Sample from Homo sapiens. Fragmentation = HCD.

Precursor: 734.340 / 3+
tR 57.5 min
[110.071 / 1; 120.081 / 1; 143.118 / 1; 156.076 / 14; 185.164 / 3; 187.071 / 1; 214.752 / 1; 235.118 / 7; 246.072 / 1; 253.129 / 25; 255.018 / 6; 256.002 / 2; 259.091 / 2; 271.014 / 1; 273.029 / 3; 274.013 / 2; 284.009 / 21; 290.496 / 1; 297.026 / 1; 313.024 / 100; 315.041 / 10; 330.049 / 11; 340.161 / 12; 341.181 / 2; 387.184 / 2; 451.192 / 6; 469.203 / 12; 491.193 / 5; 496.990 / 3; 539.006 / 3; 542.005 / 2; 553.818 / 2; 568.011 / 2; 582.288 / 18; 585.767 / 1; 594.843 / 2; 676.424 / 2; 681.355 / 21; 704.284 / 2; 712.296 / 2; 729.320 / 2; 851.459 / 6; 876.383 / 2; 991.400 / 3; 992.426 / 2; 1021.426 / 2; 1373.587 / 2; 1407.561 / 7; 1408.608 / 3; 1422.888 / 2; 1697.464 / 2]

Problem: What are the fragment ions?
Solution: H immonium (110.071); F immonium (120.081); y1 (156.076); y2-H2O (235.118); y2 (253.129); y3 (340.161); y6^2+ (341.181); b4 (387.184); y4-H2O (451.192); y4 (469.203); int. PMFD (491.193); y5 (582.288); y6 (681.355); b7-NH3 (712.296); b7 (729.320); y8 (851.459); b8 (876.383); b9 (991.400); b13 (1407.561)

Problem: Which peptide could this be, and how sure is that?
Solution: TGIDNPMFDTEEGIVLESPH
Confidence in the match: 99%
Could also be: none found

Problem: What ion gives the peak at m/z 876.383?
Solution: m/z 876.383, ion b8, the first 8 residues (TGIDNPMF), charge 1+.

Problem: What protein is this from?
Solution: Protein PALS1 (PALS1, Q8N3R9), residues 97 to 116.